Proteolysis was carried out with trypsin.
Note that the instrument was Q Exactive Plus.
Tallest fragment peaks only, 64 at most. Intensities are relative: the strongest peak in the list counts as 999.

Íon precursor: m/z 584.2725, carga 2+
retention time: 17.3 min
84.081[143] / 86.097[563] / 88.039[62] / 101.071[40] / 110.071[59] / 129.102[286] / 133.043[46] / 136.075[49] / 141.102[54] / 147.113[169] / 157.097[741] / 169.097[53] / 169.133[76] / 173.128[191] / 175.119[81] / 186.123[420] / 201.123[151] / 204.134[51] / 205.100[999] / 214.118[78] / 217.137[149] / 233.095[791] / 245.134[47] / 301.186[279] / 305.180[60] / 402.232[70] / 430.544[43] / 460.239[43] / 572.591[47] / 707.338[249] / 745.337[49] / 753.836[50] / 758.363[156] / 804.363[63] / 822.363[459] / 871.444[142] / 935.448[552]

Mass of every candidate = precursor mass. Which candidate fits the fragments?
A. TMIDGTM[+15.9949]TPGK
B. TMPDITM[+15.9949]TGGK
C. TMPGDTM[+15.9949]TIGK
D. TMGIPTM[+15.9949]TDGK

A: TMIDGTM[+15.9949]TPGK. Per candidate, the matched b and y ions number 8 for A, 4 for B, 4 for C and 4 for D.

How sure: very strong
Identified fragments: 147.11 is y1 | 204.13 is y2 | 301.19 is y3 | 402.23 is y4 | 707.34 is y7 | 822.36 is y8 | 935.45 is y9 | 233.10 is b2 | 129.10 is y1-H2O | 186.12 is y2-H2O | 758.36 is y8-CH4SO | 871.44 is y9-CH4SO | 205.10 is a2 | 84.08 is immonium K-NH3 | 86.10 is immonium L/I | 88.04 is immonium D